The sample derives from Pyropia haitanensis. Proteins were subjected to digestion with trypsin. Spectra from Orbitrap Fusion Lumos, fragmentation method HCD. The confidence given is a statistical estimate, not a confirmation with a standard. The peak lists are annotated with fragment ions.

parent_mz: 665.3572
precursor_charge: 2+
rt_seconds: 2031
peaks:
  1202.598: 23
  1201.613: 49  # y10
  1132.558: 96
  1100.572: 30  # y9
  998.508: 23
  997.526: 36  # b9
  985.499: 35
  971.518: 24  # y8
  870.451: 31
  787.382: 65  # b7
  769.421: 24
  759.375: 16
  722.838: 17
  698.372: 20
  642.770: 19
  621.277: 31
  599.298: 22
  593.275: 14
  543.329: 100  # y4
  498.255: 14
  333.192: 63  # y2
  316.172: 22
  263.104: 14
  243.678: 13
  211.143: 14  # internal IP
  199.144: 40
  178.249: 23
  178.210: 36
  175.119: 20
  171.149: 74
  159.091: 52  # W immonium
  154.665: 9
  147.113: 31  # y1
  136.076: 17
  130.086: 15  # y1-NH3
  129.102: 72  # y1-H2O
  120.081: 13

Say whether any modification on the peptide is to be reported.
Negative.

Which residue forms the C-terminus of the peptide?
Lysine, i.e. K.

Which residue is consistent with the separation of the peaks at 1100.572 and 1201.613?
Measured gap 101.041 versus residue mass 101.048: a match to threonine (T).

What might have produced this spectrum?
KTEADEIPLWK
Certainty: very high, 99%
Other contenders: none found

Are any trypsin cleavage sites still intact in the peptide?
Missed after K1; count 1.

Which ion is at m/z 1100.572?
Assignment for m/z 1100.572: y9, i.e. the last 9 residues (EADEIPLWK), charge 1+.

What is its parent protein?
Uncharacterized protein (I4F81_005611, A0ACC3BYT0, Pyropia yezoensis), residues 193 to 203.